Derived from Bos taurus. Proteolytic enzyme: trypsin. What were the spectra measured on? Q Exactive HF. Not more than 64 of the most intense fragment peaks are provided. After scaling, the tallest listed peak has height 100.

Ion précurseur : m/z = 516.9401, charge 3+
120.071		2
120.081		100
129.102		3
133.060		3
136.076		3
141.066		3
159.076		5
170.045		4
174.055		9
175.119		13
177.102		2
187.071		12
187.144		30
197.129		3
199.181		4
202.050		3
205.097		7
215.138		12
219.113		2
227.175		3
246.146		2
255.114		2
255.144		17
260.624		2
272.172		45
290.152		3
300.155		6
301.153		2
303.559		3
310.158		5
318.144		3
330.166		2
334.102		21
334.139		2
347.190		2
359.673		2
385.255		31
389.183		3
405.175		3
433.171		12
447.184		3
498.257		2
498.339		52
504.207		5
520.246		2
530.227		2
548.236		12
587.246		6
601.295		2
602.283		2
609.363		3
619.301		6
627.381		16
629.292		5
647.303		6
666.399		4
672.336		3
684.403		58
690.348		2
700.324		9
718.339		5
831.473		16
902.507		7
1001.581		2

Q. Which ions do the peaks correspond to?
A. y1 +R at 175.119, y2 +P at 272.172, y3 +I at 385.255, y4 +I at 498.339, y5 +E at 627.381, y6 +G at 684.403, y7 +F at 831.473, y8 +A at 902.507, y9 +V at 1001.581, b2 +TI at 215.138, b3 +D at 330.166, b4 +W(diox) at 548.236, b5 +V at 647.303, b6 +A at 718.339, y2-NH3 at 255.144, b2-H2O at 197.129, b4-H2O at 530.227, b5-H2O at 629.292, b6-H2O at 700.324, a2 at 187.144, a6 at 690.348, int GE-CO at 159.076, int FG-CO at 177.102, int GE at 187.071, int II-CO at 199.181, int FG at 205.097, int AF at 219.113, int II at 227.175, int W(diox)V-CO at 290.152, int GEI at 300.155, int W(diox)V at 318.144, int DW(diox) at 334.102, int FGE at 334.139, int W(diox)VA at 389.183, int AFGE at 405.175, int DW(diox)V at 433.171, int IDW(diox) at 447.184, int DW(diox)VA at 504.207, imm. F at 120.081

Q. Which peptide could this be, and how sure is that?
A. TIDW(diox)VAFGEIIPR, high, 90%

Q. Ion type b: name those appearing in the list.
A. b2, b3, b4, b5 and b6.

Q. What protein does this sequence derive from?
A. ATP synthase peripheral stalk subunit d, mitochondrial (ATP5PD, P13620), residues 10 to 22; it is shared, with other genes numbering 1.